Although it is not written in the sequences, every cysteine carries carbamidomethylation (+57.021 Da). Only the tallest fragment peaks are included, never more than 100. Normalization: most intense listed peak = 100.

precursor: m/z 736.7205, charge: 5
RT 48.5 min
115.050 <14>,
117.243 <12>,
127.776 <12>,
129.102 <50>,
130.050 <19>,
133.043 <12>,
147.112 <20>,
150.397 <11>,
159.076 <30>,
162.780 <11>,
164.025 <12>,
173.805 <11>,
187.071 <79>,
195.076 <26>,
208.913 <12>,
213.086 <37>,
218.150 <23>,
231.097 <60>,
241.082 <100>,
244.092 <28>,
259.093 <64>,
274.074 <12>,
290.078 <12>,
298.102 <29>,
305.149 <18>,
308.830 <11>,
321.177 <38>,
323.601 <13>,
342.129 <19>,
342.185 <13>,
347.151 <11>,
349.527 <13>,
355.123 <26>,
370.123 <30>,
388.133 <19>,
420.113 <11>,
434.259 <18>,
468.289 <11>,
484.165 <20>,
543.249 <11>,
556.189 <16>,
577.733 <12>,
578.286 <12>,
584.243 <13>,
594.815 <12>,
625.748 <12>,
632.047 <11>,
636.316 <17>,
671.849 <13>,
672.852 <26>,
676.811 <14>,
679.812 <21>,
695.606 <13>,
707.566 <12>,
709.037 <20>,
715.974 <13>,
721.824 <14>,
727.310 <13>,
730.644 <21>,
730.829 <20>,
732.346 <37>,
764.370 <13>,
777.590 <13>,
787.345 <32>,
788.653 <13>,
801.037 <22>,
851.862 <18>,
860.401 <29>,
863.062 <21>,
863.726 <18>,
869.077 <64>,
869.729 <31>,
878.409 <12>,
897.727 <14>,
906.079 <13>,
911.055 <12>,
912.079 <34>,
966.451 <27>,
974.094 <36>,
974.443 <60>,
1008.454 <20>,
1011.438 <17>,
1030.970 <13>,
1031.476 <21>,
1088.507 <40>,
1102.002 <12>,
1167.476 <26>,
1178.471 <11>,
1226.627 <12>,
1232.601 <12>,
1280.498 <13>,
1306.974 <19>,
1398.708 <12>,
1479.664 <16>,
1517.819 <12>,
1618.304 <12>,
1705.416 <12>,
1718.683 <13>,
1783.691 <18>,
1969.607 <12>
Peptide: EEEEGGEGEEGEETKEAEEEEKKVEGAGEEQAAK
P(correct): 90%
Calculated monoisotopic mass: 3678.5664 Da
Precursor mass error: -0.1 ppm
Share of listed intensity explained: 36%
Backbone bonds with an ion: 14 of 33
Protein match: Neurofilament light polypeptide (NEFL, P07196)
Location: 507-540
Observed mass: 3678.566 Da
Stretches of unproven order: E4-E7, G8-E9, G11-K15, A17-E21, G26-A27, G28-A32
Identified fragments:
129.10: y1-H2O
147.11: y1
218.15: y2
231.10: a2
241.08: b2-H2O
244.09: internal EGG
259.09: b2
370.12: b3-H2O
388.13: b3
556.19: b5-H2O
672.85: y13++
732.35: y7
860.40: y9
869.08: y24+++
897.73: b24+++
912.08: y25+++
966.45: y18++
974.09: y27+++
1030.97: y19++
1031.48: y19++ isotope
1088.51: y11
1178.47: b33+++

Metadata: The origin of the sample is Homo sapiens. Recorded for this sample: clinical group: histologically normal; time: adult; material: spinal cord; extract: SDS-PAGE gel protein fractionation; method: gel fractionation, LTQ Orbitrap Elite; fraction: 11. Peptides were produced with trypsin as the protease. Precursors were fragmented using HCD.